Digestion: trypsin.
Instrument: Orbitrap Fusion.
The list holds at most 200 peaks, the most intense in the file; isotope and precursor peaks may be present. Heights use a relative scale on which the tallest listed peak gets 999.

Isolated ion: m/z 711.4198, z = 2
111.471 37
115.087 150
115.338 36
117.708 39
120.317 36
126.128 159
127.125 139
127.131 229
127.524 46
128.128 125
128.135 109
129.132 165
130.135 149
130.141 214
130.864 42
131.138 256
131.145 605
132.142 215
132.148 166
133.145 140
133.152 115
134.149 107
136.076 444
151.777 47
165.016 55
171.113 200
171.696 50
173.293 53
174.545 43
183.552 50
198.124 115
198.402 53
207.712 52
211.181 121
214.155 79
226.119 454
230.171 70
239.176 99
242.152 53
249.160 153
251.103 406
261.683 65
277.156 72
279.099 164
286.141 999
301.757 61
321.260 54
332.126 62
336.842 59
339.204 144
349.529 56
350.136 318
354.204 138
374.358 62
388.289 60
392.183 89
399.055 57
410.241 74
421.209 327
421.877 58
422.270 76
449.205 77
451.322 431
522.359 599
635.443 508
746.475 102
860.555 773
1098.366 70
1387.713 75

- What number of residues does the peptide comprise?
  10 residues long.

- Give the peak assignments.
  286.141 b_3, 860.555 y_5, 131.145 reporter ion, 522.359 y_2, 635.443 y_3, 226.119 PQ internal, 136.076 imm(Y), 451.322 y_1, 251.103 DY-CO internal, 421.209 a_4, 350.136 ADY internal, 131.138 reporter ion, 127.131 reporter ion, 132.142 reporter ion, 130.141 reporter ion, 171.113 b_2, 132.148 reporter ion, 129.132 reporter ion, 279.099 DY internal, 126.128 reporter ion, 249.160 YI-CO internal, 130.135 reporter ion, 339.204 IPQ internal, 133.145 reporter ion, 127.125 reporter ion, 128.128 reporter ion, 198.124 PQ-CO internal, 133.152 reporter ion, 128.135 reporter ion, 134.149 reporter ion, 746.475 y_4-NH3, 392.183 DYI internal, 214.155 QL-CO internal, 449.205 b_4, 422.270 y_5-NH3 2+, 410.241 PQLA internal, 277.156 YI internal, 242.152 QL internal

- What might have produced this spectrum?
  1. VADYIPQLAK(+304.21) (high, 99%)